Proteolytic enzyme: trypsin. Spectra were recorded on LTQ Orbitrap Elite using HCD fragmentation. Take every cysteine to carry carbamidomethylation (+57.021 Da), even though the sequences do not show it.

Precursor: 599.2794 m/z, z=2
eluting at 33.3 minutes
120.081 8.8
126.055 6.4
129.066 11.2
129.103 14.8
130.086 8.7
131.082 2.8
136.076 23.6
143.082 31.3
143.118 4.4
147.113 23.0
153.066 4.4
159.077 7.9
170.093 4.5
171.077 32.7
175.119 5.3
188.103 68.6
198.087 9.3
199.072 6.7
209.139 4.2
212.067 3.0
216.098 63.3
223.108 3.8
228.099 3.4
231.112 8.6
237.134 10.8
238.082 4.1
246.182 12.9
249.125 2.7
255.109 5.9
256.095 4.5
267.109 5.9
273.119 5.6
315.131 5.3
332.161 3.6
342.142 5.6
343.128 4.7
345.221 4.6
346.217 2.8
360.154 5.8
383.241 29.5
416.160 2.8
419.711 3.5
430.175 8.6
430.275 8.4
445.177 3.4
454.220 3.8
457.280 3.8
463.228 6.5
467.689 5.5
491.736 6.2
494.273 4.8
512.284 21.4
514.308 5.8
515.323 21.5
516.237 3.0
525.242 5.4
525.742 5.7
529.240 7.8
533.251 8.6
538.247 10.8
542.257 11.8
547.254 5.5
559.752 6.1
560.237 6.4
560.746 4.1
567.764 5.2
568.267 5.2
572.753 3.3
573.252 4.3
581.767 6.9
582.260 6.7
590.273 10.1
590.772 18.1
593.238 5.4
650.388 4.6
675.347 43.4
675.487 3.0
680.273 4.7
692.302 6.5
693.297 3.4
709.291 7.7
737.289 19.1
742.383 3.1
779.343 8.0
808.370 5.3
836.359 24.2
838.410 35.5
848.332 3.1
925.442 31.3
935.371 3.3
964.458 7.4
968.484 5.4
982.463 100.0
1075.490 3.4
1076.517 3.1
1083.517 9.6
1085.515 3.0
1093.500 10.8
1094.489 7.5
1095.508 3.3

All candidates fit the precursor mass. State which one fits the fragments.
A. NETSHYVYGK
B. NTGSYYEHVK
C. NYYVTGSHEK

B; NTGSYYEHVK.

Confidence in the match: confident
Ion assignments:
| m/z | ion |
|---|---|
| 129.103 | y1-H2O+ |
| 130.086 | y1-NH3+ |
| 131.082 | int. TG-CO |
| 136.076 | imm. Y |
| 147.113 | y1+ |
| 159.077 | int. TG |
| 188.103 | a2+ |
| 198.087 | b2-H2O+ |
| 199.072 | b2-NH3+ |
| 209.139 | int. HV-CO |
| 216.098 | b2+ |
| 237.134 | int. HV |
| 246.182 | y2+ |
| 255.109 | b3-H2O+ |
| 256.095 | b3-NH3+ |
| 267.109 | int. EH |
| 273.119 | b3+ |
| 342.142 | b4-H2O+ |
| 343.128 | b4-NH3+ |
| 360.154 | b4+ |
| 383.241 | y3+ |
| 419.711 | y6++ |
| 430.175 | int. YEH |
| 454.220 | y7-H2O++ |
| 463.228 | y7++ |
| 467.689 | b8-H2O++ |
| 491.736 | y8++ |
| 494.273 | y4-H2O+ |
| 512.284 | y4+ |
| 529.240 | int. YEHV |
| 533.251 | y9-H2O++ |
| 542.257 | y9++ |
| 590.273 | parent-H2O++ |
| 590.772 | parent-NH3++ |
| 593.238 | int. YYEH |
| 675.347 | y5+ |
| 838.410 | y6+ |
| 925.442 | y7+ |
| 964.458 | y8-H2O+ |
| 982.463 | y8+ |
| 1083.517 | y9+ |